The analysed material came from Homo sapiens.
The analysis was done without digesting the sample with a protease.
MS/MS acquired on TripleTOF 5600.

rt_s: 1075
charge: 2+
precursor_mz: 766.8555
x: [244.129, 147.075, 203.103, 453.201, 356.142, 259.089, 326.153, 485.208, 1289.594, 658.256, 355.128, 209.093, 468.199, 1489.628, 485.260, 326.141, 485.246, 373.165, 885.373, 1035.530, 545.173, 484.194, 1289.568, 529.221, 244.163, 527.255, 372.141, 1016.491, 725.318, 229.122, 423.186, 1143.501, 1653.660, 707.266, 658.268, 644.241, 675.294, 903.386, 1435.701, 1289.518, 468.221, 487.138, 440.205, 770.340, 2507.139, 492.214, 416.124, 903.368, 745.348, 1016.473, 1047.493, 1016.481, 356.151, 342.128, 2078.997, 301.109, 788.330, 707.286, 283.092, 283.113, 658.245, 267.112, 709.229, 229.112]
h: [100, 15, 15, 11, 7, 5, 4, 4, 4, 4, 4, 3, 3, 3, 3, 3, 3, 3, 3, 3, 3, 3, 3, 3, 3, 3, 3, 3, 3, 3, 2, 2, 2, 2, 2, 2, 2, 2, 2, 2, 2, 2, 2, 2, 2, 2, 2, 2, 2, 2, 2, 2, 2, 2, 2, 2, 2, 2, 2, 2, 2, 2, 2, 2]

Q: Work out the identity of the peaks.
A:
- 147.08: y(1)
- 244.13: y(2)
- 373.17: y(3)
- 745.35: y(7)
- 485.25: b(5)
- 675.29: b(7)
- 788.33: b(8)
- 903.39: b(9)
- 1016.47: b(10)
- 1289.57: b(13)
- 356.14: y(3)-NH3
- 468.20: b(5)-NH3
- 658.25: b(7)-NH3
- 770.34: b(8)-H2O
- 885.37: b(9)-H2O
- 1143.50: b(12)-NH3
- 229.12: int ID
- 301.11: int ENG

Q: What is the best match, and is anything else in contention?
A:
- IENGASCIDISGEPQ - almost certain

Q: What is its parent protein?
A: Saccharopine dehydrogenase-like oxidoreductase (SCCPDH, Q8NBX0), residues 114 to 128.